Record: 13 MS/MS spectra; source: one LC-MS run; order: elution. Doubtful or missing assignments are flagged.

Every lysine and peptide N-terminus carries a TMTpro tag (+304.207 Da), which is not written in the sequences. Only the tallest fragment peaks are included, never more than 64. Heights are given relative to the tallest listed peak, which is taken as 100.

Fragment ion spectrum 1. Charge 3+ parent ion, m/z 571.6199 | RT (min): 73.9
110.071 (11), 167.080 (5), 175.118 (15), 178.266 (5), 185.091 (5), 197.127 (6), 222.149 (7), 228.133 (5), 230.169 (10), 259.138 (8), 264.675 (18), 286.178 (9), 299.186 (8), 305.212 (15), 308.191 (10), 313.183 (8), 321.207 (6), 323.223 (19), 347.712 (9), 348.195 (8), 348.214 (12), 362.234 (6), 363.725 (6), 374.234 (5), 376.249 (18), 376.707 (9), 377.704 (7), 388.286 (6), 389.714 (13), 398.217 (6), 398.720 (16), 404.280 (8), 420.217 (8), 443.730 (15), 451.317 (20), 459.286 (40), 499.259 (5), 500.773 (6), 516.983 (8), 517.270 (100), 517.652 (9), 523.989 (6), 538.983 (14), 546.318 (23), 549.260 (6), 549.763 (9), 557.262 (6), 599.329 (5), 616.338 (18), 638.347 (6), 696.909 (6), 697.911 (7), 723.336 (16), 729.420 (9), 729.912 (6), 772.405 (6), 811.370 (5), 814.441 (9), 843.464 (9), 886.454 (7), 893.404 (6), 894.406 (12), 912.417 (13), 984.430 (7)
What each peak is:
| m/z | ion |
|---|---|
| 175.118 | y1+ +R |
| 420.217 | y4+ +SSA |
| 517.270 | y5+ +P |
| 259.138 | y5++ |
| 616.338 | y6+ +V |
| 729.420 | y7+ +L |
| 843.464 | y8+ +N |
| 376.249 | b1+ +A |
| 557.262 | b2+ +T[+79.9663] |
| 984.430 | b6+ |
| 499.259 | y5-H2O+ |
| 459.286 | b2-H3PO4+ |
| 723.336 | b4-H2O+ |
| 772.405 | b5-H3PO4+ |
| 886.454 | b6-H3PO4+ |
| 305.212 | intact tag |
Top hit: AT[+79.9663]PSENLVPSSAR (high)

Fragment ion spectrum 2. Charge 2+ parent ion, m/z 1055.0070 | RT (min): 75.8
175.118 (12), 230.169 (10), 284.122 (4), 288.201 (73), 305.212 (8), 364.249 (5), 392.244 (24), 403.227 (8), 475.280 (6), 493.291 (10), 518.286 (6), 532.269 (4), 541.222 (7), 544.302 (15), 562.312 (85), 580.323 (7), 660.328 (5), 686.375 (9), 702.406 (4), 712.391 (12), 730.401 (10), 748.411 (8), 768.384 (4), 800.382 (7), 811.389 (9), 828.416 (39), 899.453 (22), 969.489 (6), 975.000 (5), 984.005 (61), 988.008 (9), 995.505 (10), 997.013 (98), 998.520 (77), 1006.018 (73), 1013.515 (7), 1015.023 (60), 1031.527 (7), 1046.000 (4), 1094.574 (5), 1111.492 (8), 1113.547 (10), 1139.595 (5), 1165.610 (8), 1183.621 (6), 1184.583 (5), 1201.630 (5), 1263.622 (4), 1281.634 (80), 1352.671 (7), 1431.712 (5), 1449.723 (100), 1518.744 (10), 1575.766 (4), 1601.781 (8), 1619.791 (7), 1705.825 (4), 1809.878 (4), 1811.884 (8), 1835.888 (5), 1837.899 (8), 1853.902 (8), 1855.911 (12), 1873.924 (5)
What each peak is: -
Top hit: no confident match

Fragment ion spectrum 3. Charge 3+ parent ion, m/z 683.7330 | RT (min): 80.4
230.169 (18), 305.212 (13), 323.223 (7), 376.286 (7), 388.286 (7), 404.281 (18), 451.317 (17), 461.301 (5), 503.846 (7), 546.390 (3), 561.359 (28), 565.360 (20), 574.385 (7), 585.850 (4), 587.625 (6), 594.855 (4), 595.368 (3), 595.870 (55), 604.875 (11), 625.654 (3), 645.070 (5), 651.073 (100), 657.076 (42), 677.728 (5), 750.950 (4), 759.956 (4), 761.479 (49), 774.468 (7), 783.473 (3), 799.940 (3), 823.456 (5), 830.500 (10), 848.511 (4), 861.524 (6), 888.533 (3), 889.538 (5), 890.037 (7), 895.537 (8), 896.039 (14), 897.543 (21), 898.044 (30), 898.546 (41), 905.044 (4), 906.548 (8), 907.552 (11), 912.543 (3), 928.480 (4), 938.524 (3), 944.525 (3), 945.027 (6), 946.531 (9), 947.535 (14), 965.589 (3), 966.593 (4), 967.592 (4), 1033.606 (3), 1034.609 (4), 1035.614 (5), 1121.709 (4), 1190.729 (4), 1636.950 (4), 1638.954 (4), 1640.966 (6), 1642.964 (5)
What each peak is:
| m/z | ion |
|---|---|
| 451.317 | y1+ +K |
| 565.360 | y2+ +N |
| 761.479 | y4+ +PV |
| 928.480 | y5+ +S[+79.9663] |
| 823.456 | y9++ |
| 404.281 | b1+ +V |
| 461.301 | b2+ +G |
| 574.385 | b3+ +I |
| 503.846 | b4++ +K |
| 1121.709 | b5+ +D |
| 561.359 | b5++ |
| 799.940 | b9++ |
| 830.500 | y5-H3PO4+ |
| 774.468 | y9-H3PO4++ |
| 1190.729 | b6-H3PO4+ |
| 595.870 | b6-H3PO4++ |
| 750.950 | b9-H3PO4++ |
| 376.286 | a1+ |
| 546.390 | a3+ |
| 651.073 | precursor-H3PO4+++ |
| 677.728 | precursor-H2O+++ |
| 305.212 | intact tag |
Top hit: VGIKDS[+79.9663]PVNK (high)

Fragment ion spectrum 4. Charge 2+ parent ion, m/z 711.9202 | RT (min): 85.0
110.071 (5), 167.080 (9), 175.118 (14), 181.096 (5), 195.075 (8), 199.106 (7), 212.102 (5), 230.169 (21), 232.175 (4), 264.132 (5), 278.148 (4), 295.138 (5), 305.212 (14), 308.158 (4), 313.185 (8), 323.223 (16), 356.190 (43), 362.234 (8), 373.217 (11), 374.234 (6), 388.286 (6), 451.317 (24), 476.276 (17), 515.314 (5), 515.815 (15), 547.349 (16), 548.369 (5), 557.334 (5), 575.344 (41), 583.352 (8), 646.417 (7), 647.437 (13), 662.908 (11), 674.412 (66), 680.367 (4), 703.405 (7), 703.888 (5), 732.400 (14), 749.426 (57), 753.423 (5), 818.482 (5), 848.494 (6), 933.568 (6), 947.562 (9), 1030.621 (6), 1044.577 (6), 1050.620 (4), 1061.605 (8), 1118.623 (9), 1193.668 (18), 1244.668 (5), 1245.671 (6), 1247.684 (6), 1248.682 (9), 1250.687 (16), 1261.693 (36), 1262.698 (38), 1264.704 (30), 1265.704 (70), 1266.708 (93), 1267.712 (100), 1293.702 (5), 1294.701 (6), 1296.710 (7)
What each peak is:
| m/z | ion |
|---|---|
| 175.118 | y1+ +R |
| 373.217 | y3+ +PT |
| 583.352 | y5+ +PL |
| 749.426 | y7+ +PS[-18.0106] |
| 848.494 | y8+ +V |
| 947.562 | y9+ +V |
| 1061.605 | y10+ +N |
| 362.234 | b1+ +G |
| 476.276 | b2+ +N |
| 575.344 | b3+ +V |
| 674.412 | b4+ +V |
| 1050.620 | b8+ |
| 356.190 | y3-NH3+ |
| 732.400 | y7-NH3+ |
| 1044.577 | y10-NH3+ |
| 557.334 | b3-H2O+ |
| 547.349 | a3+ |
| 646.417 | a4+ |
| 703.405 | precursor-NH3++ |
| 264.132 | internal PS[-18.0106]P |
| 313.185 | internal NVV |
| 305.212 | intact tag |
Top hit: GNVVPS[-18.0106]PLPTR (fairly high)

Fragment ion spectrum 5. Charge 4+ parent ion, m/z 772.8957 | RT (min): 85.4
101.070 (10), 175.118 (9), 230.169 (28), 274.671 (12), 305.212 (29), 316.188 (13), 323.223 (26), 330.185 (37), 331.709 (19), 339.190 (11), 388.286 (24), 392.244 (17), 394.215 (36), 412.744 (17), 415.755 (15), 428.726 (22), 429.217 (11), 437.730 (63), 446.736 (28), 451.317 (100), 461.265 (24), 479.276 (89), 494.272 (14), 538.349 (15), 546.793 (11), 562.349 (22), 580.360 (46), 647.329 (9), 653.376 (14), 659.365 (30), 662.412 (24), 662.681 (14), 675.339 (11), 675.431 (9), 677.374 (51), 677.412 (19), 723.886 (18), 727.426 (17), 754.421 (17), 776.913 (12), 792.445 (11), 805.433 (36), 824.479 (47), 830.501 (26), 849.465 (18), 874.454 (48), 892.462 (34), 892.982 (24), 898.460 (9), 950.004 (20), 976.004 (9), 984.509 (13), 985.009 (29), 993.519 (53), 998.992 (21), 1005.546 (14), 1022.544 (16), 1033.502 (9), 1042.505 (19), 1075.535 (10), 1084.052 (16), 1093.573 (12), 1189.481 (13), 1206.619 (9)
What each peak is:
| m/z | ion |
|---|---|
| 451.317 | y1+ +K |
| 580.360 | y2+ +E |
| 727.426 | y3+ +F |
| 824.479 | y4+ +P |
| 412.744 | y4++ |
| 776.913 | y7++ +KES[+79.9663] |
| 898.460 | y9++ +NE |
| 998.992 | y11++ +NS |
| 1042.505 | y12++ +S |
| 392.244 | b1+ +S |
| 479.276 | b2+ +S |
| 677.374 | b4+ +PT |
| 805.433 | b5+ +Q |
| 892.462 | b6+ +S |
| 1005.546 | b7+ +L |
| 1206.619 | b9+ +SN |
| 562.349 | y2-H2O+ |
| 1022.544 | y6-H3PO4+ |
| 792.445 | y8-H3PO4++ |
| 849.465 | y9-H3PO4++ |
| 892.982 | y10-H3PO4++ |
| 950.004 | y11-H3PO4++ |
| 993.519 | y12-H3PO4++ |
| 1033.502 | y12-H2O++ |
| 1093.573 | y14-H3PO4++ |
| 461.265 | b2-H2O+ |
| 659.365 | b4-H2O+ |
| 874.454 | b6-H2O+ |
| 1084.052 | b15-H3PO4++ |
| 101.070 | imm. Q |
| 305.212 | intact tag |
Top hit: SSPTQSLSNSNEKES[+79.9663]PFEK (fairly high)

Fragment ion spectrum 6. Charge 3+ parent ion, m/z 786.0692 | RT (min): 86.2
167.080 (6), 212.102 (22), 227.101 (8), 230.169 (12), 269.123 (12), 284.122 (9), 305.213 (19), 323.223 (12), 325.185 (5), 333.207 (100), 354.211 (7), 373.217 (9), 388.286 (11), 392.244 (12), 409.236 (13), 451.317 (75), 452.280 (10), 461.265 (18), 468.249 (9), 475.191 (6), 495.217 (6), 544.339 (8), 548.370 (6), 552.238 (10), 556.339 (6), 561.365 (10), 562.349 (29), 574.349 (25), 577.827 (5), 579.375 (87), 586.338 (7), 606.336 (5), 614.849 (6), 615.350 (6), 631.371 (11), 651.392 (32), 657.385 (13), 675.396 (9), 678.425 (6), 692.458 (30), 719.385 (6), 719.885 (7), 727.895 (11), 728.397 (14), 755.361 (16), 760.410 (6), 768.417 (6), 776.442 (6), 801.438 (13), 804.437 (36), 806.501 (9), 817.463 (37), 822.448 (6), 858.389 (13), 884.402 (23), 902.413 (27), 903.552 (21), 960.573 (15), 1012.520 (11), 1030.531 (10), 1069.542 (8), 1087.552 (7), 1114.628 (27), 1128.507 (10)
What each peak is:
| m/z | ion |
|---|---|
| 451.317 | y1+ +K |
| 579.375 | y2+ +Q |
| 692.458 | y3+ +I |
| 806.501 | y4+ +N |
| 903.552 | y5+ +P |
| 452.280 | y5++ |
| 960.573 | y6+ +G |
| 586.338 | y8++ +PN |
| 614.849 | y9++ +G |
| 727.895 | y11++ +PE |
| 392.244 | b1+ +S |
| 902.413 | b5+ |
| 1128.507 | b7+ +PE |
| 561.365 | y2-H2O+ |
| 562.349 | y2-NH3+ |
| 577.827 | y8-NH3++ |
| 606.336 | y9-NH3++ |
| 719.385 | y11-NH3++ |
| 461.265 | b2-H3PO4+ |
| 574.349 | b3-H3PO4+ |
| 675.396 | b4-H3PO4+ |
| 755.361 | b4-H2O+ |
| 804.437 | b5-H3PO4+ |
| 884.402 | b5-H2O+ |
| 1030.531 | b7-H3PO4+ |
| 1087.552 | b8-H3PO4+ |
| 212.102 | internal PN |
| 227.101 | internal EP |
| 269.123 | internal GPN |
| 284.122 | internal PEG |
| 325.185 | internal PNI |
| 495.217 | internal PEGPN |
| 552.238 | internal PEGPNG |
| 305.213 | intact tag |
| 615.350 | y9++ isotope |
| 719.885 | y11-NH3++ isotope |
| 728.397 | y11++ isotope |
Top hit: SS[+79.9663]ITEPEGPNGPNIQK (high)

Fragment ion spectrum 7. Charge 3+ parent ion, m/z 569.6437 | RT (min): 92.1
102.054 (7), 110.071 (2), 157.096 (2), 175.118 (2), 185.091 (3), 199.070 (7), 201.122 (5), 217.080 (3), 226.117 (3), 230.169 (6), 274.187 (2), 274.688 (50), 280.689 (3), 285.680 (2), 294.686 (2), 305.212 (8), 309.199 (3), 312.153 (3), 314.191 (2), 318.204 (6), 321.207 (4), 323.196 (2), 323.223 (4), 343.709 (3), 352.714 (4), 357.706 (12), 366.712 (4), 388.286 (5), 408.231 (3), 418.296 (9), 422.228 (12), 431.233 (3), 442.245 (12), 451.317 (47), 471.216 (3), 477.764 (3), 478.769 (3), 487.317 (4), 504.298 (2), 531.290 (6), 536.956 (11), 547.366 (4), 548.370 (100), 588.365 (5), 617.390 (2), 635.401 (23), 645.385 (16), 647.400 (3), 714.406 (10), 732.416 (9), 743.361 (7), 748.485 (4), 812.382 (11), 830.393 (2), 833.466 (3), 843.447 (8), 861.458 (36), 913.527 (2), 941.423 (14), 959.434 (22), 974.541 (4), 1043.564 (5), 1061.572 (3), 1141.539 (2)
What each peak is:
| m/z | ion |
|---|---|
| 451.317 | y1+ +K |
| 548.370 | y2+ +P |
| 274.688 | y2++ |
| 635.401 | y3+ +S |
| 318.204 | y3++ |
| 748.485 | y4+ +L |
| 418.296 | b1+ +L |
| 743.361 | b4+ +S[+79.9663]TG |
| 830.393 | b5+ +S |
| 959.434 | b6+ +E |
| 617.390 | y3-H2O+ |
| 309.199 | y3-H2O++ |
| 487.317 | b2-H3PO4+ |
| 588.365 | b3-H3PO4+ |
| 645.385 | b4-H3PO4+ |
| 732.416 | b5-H3PO4+ |
| 812.382 | b5-H2O+ |
| 861.458 | b6-H3PO4+ |
| 941.423 | b6-H2O+ |
| 974.541 | b7-H3PO4+ |
| 1061.572 | b8-H3PO4+ |
| 1141.539 | b8-H2O+ |
| 157.096 | internal SP-CO |
| 185.091 | internal SP |
| 199.070 | internal SE-H2O |
| 201.122 | internal LS |
| 217.080 | internal SE |
| 102.054 | imm. E |
| 305.212 | intact tag |
Top hit: LS[+79.9663]TGSELSPK (fairly high) / LST[+79.9663]GSELSPK (very low)
Positional isomers that this scan does not fully resolve.

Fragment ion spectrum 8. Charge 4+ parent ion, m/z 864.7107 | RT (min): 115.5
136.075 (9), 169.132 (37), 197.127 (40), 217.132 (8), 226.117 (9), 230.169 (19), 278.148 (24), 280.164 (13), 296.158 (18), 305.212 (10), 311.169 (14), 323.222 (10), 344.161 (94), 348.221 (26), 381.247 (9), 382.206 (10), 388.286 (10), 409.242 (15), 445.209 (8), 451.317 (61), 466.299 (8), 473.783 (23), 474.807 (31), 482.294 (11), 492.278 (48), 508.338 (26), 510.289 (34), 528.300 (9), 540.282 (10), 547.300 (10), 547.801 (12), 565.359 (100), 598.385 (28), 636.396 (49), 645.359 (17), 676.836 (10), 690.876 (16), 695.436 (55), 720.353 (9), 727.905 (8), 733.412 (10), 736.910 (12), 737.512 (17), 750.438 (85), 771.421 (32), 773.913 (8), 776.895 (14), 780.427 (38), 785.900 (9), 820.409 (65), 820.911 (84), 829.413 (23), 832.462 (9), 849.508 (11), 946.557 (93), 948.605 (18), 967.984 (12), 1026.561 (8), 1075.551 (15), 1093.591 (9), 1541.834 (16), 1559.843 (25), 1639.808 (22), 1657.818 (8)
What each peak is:
| m/z | ion |
|---|---|
| 451.317 | y1+ +K |
| 508.338 | y2+ +G |
| 565.359 | y3+ +G |
| 636.396 | y4+ +A |
| 750.438 | y5+ +N |
| 849.508 | y6+ +V |
| 946.557 | y7+ +P |
| 473.783 | y7++ |
| 1093.591 | y8+ +M[+15.9949] |
| 547.300 | y8++ |
| 645.359 | y10++ +PV |
| 737.512 | b1+ +K |
| 785.900 | b8++ |
| 1657.818 | b9+ +S |
| 829.413 | b9++ |
| 733.412 | y5-NH3+ |
| 676.836 | b6-H2O++ |
| 720.353 | b7-H2O++ |
| 736.910 | b8-H3PO4++ |
| 776.895 | b8-H2O++ |
| 1559.843 | b9-H3PO4+ |
| 1639.808 | b9-H2O+ |
| 780.427 | b9-H3PO4++ |
| 820.409 | b9-H2O++ |
| 967.984 | b12-H2O++ |
| 1075.551 | b14-NH3++ |
| 169.132 | internal PV-CO |
| 197.127 | internal PV |
| 278.148 | internal PPT-H2O |
| 296.158 | internal PPT |
| 311.169 | internal PVN |
| 344.161 | internal PVM[+15.9949] |
| 382.206 | internal PVNA |
| 409.242 | internal PPTL |
| 445.209 | internal TPVM[+15.9949] |
| 510.289 | internal PPTLT |
| 540.282 | internal PVM[+15.9949]PV |
| 136.075 | imm. Y |
| 305.212 | intact tag |
| 547.801 | y8++ isotope |
| 820.911 | b9-H2O++ isotope |
Top hit: KES[+79.9663]SYSSLSPPTLTPVM[+15.9949]PVNAGGK (very low) / KESS[+79.9663]YSSLSPPTLTPVM[+15.9949]PVNAGGK (very low) / KESSYS[+79.9663]SLSPPTLTPVM[+15.9949]PVNAGGK (very low) / KESSYSS[+79.9663]LSPPTLTPVM[+15.9949]PVNAGGK (very low)
Positional isomers that this scan does not fully resolve.

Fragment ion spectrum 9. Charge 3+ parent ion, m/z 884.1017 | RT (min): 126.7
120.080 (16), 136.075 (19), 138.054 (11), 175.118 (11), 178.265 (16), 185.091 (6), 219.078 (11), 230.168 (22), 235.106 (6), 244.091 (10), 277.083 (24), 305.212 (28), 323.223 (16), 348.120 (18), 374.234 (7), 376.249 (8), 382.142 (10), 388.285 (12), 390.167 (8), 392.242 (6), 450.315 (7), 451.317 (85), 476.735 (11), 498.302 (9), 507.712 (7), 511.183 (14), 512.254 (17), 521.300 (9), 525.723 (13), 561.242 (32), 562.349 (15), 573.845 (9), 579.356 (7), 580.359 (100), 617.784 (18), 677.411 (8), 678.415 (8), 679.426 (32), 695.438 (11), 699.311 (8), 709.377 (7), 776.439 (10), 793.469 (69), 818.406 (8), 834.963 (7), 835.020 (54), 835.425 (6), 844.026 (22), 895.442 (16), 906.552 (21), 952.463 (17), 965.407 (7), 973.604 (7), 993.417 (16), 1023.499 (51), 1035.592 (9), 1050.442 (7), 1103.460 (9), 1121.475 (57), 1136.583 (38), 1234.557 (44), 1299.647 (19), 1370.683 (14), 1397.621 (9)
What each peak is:
| m/z | ion |
|---|---|
| 451.317 | y1+ +K |
| 580.359 | y2+ +E |
| 679.426 | y3+ +V |
| 793.469 | y4+ +N |
| 906.552 | y5+ +I |
| 1035.592 | y6+ +E |
| 392.242 | b1+ +S |
| 993.417 | b6+ |
| 1050.442 | b7+ +G |
| 1121.475 | b8+ +A |
| 1234.557 | b9+ +I |
| 1397.621 | b10+ +Y |
| 562.349 | y2-H2O+ |
| 776.439 | y4-NH3+ |
| 521.300 | b2-H2O+ |
| 709.377 | b4-H3PO4+ |
| 895.442 | b6-H3PO4+ |
| 952.463 | b7-H3PO4+ |
| 1023.499 | b8-H3PO4+ |
| 1103.460 | b8-H2O+ |
| 1136.583 | b9-H3PO4+ |
| 1299.647 | b10-H3PO4+ |
| 1370.683 | b11-H3PO4+ |
| 219.078 | internal AM[+15.9949] |
| 235.106 | internal YA |
| 244.091 | internal ADG |
| 277.083 | internal M[+15.9949]E |
| 348.120 | internal AM[+15.9949]E |
| 382.142 | internal YAM[+15.9949] |
| 390.167 | internal M[+15.9949]EI |
| 511.183 | internal YAM[+15.9949]E |
| 120.080 | imm. F |
| 136.075 | imm. Y |
| 305.212 | intact tag |
Top hit: SFS[+79.9663]TADGAIYAM[+15.9949]EINVEK (low) / SFST[+79.9663]ADGAIYAM[+15.9949]EINVEK (very low) / S[+79.9663]FSTADGAIYAM[+15.9949]EINVEK (very low)
Positional isomers that this scan does not fully resolve.

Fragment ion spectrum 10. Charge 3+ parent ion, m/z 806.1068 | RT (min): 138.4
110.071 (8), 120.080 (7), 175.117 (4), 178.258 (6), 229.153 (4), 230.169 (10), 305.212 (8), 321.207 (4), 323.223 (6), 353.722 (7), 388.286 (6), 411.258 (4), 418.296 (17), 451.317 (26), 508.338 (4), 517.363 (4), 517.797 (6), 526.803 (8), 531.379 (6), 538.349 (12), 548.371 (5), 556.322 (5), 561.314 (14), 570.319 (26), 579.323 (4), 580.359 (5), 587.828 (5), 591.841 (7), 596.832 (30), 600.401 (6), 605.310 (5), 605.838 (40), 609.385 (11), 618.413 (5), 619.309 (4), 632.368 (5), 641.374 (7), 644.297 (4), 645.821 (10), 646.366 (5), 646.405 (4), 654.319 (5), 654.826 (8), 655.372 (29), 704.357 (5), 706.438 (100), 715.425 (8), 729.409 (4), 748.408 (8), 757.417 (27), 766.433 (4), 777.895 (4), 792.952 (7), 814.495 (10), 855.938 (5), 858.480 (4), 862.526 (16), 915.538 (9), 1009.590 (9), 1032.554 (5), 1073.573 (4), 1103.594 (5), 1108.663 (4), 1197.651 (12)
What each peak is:
| m/z | ion |
|---|---|
| 451.317 | y1+ +K |
| 538.349 | y2+ +S |
| 609.385 | y3+ +A |
| 706.438 | y4+ +P |
| 353.722 | y4++ |
| 862.526 | y6+ +GV |
| 1009.590 | y7+ +F |
| 1108.663 | y8+ +V |
| 418.296 | b1+ +I |
| 531.379 | b2+ +L |
| 619.309 | b8++ |
| 654.826 | b9++ +A |
| 704.357 | b10++ +V |
| 777.895 | b11++ +F |
| 855.938 | b13++ +GV |
| 600.401 | b3-H3PO4+ |
| 715.425 | b4-H3PO4+ |
| 814.495 | b5-H3PO4+ |
| 915.538 | b6-H3PO4+ |
| 526.803 | b7-H3PO4++ |
| 570.319 | b8-H3PO4++ |
| 605.838 | b9-H3PO4++ |
| 645.821 | b9-H2O++ |
| 655.372 | b10-H3PO4++ |
| 757.417 | b12-H3PO4++ |
| 110.071 | imm. H |
| 120.080 | imm. F |
| 305.212 | intact tag |
Top hit: ILS[+79.9663]DVTHSAVFGVPASK (medium) / ILSDVT[+79.9663]HSAVFGVPASK (very low)
Positional isomers that this scan does not fully resolve.

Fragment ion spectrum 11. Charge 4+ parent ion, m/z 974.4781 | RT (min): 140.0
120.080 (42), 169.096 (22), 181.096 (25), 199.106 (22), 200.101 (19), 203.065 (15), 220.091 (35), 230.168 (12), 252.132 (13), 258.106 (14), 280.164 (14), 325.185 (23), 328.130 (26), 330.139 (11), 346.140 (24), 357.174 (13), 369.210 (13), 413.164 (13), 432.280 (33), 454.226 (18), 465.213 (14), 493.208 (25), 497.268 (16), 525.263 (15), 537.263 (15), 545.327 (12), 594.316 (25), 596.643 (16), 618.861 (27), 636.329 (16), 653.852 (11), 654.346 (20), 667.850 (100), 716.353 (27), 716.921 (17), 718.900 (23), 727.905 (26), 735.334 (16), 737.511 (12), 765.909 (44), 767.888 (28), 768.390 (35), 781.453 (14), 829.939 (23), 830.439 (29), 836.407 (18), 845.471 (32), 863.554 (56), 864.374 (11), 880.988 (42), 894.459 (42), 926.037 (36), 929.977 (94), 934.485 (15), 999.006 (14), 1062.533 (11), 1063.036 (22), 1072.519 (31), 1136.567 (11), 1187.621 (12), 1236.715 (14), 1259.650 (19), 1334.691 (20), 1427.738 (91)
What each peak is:
| m/z | ion |
|---|---|
| 636.329 | y6+ |
| 836.407 | y8+ +AE |
| 525.263 | y10++ +NV |
| 1259.650 | y12+ +PL |
| 1427.738 | y14+ +PA |
| 727.905 | b8-H3PO4++ |
| 767.888 | b8-H2O++ |
| 768.390 | b8-NH3++ |
| 1062.533 | b14-H3PO4++ |
| 120.080 | imm. F |
| 1063.036 | b14-H3PO4++ isotope |
Top hit: DFKLSDAS[+79.9663]PAEDEQFVPAPLNVAETSSSVR (very low) / DFKLS[+79.9663]DASPAEDEQFVPAPLNVAETSSSVR (very low)
Positional isomers that this scan does not fully resolve.

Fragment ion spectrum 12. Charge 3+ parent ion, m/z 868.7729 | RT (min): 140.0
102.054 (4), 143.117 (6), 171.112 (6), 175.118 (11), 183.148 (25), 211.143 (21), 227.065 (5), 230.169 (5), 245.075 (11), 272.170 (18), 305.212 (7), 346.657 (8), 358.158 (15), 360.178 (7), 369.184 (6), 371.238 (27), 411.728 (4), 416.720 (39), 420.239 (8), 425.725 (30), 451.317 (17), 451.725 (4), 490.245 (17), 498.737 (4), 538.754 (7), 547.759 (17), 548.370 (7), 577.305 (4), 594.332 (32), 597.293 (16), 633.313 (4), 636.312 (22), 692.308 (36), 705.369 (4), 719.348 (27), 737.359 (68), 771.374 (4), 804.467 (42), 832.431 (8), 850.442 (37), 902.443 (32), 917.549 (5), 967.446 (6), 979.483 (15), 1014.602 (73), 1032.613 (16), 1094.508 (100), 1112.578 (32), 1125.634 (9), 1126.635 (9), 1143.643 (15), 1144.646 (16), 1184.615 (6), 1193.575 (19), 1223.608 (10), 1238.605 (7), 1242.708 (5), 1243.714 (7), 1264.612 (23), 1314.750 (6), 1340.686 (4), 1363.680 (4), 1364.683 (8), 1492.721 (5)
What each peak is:
| m/z | ion |
|---|---|
| 175.118 | y1+ +R |
| 371.238 | y3+ +PV |
| 692.308 | y6+ +PGS[+79.9663] |
| 346.657 | y6++ |
| 902.443 | y8+ +PL |
| 451.725 | y8++ |
| 1112.578 | y10+ +PL |
| 1340.686 | y12+ +VE |
| 420.239 | b1+ +D |
| 636.312 | b3+ +SE |
| 737.359 | b4+ +T |
| 850.442 | b5+ +I |
| 979.483 | b6+ +E |
| 1094.508 | b7+ +D |
| 1193.575 | b8+ +V |
| 1264.612 | b9+ +A |
| 1363.680 | b10+ +V |
| 1492.721 | b11+ +E |
| 594.332 | y6-H3PO4+ |
| 804.467 | y8-H3PO4+ |
| 917.549 | y9-H3PO4+ |
| 1014.602 | y10-H3PO4+ |
| 1143.643 | y11-H3PO4+ |
| 1223.608 | y11-H2O+ |
| 1242.708 | y12-H3PO4+ |
| 719.348 | b4-H2O+ |
| 832.431 | b5-H2O+ |
| 143.117 | internal VA-CO |
| 171.112 | internal VA |
| 183.148 | internal PL-CO |
| 211.143 | internal PL |
| 227.065 | internal ED-H2O |
| 245.075 | internal ED |
| 358.158 | internal IED |
| 102.054 | imm. E |
| 305.212 | intact tag |
| 1144.646 | y11-H3PO4+ isotope |
Top hit: DSETIEDVAVEPLPLPGS[+79.9663]PVR (high)

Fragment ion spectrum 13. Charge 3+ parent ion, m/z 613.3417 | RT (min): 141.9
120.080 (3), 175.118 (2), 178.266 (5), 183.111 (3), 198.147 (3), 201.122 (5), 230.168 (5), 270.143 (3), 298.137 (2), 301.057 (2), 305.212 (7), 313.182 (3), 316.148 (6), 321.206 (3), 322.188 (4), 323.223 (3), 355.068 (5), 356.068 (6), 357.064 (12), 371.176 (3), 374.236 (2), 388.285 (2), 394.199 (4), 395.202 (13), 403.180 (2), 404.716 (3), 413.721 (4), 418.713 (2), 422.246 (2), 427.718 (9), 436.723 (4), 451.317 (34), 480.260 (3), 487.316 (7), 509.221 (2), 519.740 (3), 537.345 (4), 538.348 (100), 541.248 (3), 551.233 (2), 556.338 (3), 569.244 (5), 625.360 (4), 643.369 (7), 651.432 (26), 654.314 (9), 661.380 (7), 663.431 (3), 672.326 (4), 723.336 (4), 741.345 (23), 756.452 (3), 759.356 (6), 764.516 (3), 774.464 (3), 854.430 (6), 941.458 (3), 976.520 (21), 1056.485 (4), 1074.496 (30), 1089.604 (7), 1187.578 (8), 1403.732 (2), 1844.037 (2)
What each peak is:
| m/z | ion |
|---|---|
| 451.317 | y1+ +K |
| 538.348 | y2+ +S |
| 651.432 | y3+ +I |
| 764.516 | y4+ +L |
| 672.326 | b3+ +S[+79.9663]IS |
| 759.356 | b4+ +S |
| 1074.496 | b7+ +ISD |
| 1187.578 | b8+ +L |
| 487.316 | b2-H3PO4+ |
| 654.314 | b3-H2O+ |
| 661.380 | b4-H3PO4+ |
| 741.345 | b4-H2O+ |
| 774.464 | b5-H3PO4+ |
| 854.430 | b5-H2O+ |
| 941.458 | b6-H2O+ |
| 976.520 | b7-H3PO4+ |
| 1056.485 | b7-H2O+ |
| 1089.604 | b8-H3PO4+ |
| 183.111 | internal IS-H2O |
| 201.122 | internal IS |
| 298.137 | internal ISD-H2O |
| 316.148 | internal ISD |
| 403.180 | internal SISD |
| 305.212 | intact tag |
Top hit: S[+79.9663]ISSISDLISK (high)

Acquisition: Experimental condition: fraction: 7. Digestion of the proteins employed trypsin. Fragmentation used: HCD.